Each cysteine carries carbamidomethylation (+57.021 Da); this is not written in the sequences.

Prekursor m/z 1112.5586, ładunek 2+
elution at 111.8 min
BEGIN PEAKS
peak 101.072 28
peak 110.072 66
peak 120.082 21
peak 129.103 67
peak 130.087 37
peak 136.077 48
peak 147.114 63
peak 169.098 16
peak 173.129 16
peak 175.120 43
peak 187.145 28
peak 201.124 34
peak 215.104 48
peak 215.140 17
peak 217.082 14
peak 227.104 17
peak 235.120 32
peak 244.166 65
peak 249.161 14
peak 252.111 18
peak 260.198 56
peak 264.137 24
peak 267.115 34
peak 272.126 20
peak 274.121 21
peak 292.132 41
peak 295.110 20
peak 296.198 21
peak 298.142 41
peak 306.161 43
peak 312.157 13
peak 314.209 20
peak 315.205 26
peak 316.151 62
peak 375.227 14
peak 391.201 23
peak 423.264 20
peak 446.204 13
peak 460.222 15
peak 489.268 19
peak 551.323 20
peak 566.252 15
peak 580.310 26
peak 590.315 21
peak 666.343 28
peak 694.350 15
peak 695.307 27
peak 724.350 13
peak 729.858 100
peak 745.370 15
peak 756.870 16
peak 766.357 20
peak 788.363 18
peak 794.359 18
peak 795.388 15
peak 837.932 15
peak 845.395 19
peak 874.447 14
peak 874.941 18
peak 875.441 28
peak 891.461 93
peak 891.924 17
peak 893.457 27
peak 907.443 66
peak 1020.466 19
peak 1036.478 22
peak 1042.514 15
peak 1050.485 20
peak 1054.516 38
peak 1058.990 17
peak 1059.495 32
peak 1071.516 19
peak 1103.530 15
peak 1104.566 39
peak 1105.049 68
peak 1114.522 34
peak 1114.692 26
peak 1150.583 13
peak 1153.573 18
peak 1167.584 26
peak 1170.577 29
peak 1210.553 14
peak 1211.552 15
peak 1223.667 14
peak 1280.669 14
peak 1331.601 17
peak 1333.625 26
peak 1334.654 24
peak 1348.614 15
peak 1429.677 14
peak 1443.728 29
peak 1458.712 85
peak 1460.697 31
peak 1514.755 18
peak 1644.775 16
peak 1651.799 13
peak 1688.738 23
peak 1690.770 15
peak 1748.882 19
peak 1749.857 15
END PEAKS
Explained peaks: 110.072 = immonium H | 120.082 = immonium F | 129.103 = y(1)-H2O | 130.087 = y(1)-NH3 | 136.077 = immonium Y | 147.114 = y(1) | 173.129 = a(2) | 201.124 = b(2) | 260.198 = y(2) | 296.198 = b(3)-H2O | 314.209 = b(3) | 375.227 = y(3) | 489.268 = y(4) | 580.310 = b(5) | 590.315 = y(5) | 694.350 = b(6) | 756.870 = y(13)-H2O^2+ | 795.388 = b(7) | 874.447 = y(8)-NH3 | 891.461 = y(8) | 1054.516 = y(9) | 1071.516 = b(9) | 1103.530 = prec-H2O^2+ | 1153.573 = y(10) | 1170.577 = b(10) | 1333.625 = b(11) | 1429.677 = y(12) | 1644.775 = y(14)
Candidate: SLIEHNTFEVYPGFTNDLK
Posterior probability: 0.99
Other contenders: nothing close
Mods: none
Molecular formula: C102H150N24O32
Explained intensity: 31%
Species: Candida albicans

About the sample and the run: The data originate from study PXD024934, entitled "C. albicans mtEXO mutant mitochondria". The sample derives from Candida albicans. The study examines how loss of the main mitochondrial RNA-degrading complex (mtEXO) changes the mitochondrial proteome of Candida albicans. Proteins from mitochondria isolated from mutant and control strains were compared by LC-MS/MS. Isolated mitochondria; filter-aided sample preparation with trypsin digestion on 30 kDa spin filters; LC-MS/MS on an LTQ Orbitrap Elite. Recorded for this sample: material: isolated mitochondria; extract: FASP trypsin digest. Proteolysis: trypsin. Measured on LTQ Orbitrap Elite (HCD).